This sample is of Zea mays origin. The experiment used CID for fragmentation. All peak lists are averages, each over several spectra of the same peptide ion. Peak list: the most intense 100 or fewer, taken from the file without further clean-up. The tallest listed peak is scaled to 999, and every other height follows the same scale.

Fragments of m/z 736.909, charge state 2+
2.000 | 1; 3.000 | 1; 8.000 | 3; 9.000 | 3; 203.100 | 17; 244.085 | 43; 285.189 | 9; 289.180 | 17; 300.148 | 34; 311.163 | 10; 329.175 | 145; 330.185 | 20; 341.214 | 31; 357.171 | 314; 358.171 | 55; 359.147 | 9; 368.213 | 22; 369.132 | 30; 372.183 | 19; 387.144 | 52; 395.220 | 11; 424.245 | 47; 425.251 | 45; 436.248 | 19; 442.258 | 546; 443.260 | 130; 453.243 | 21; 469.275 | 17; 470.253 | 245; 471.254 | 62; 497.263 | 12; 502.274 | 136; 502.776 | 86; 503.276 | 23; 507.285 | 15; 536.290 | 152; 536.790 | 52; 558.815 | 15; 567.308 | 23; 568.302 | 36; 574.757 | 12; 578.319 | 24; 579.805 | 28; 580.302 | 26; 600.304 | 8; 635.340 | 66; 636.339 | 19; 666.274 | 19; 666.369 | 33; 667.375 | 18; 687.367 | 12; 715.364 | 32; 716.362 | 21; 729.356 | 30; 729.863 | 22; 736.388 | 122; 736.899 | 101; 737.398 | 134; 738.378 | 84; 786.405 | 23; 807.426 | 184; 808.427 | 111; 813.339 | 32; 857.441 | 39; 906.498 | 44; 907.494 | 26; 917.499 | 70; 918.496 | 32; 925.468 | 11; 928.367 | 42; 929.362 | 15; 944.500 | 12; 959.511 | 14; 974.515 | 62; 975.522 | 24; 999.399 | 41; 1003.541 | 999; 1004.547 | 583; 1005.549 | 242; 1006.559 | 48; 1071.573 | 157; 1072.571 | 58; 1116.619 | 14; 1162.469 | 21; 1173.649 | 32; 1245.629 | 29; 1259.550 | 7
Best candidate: IGEGIPVATGAAFAAK
Estimated probability: 99%
Modifications: none
Chemical formula: C67H109N17O20
Order taken from the database: I1-E3, A8-T9, A14-K16
What each peak is:
244.085,internal GEG
289.180,y3
300.148,b3
329.175,a4
357.171,b4
358.171,b4 isotope
436.248,y4
442.258,a5
443.260,a5 isotope
470.253,b5
471.254,b5 isotope
497.263,internal PVATGA
502.274,y11++
502.776,y11++ isotope
503.276,y11++ 2nd isotope
507.285,y5
558.815,y12++
567.308,b6
578.319,y6
635.340,y7
636.339,y7 isotope
666.369,b7
667.375,b7 isotope
736.899,precursor++
737.398,precursor++ isotope
807.426,y9
808.427,y9 isotope
906.498,y10
907.494,y10 isotope
1003.541,y11
1004.547,y11 isotope
1005.549,y11 2nd isotope
1006.559,y11 3rd isotope
1116.619,y12
1173.649,y13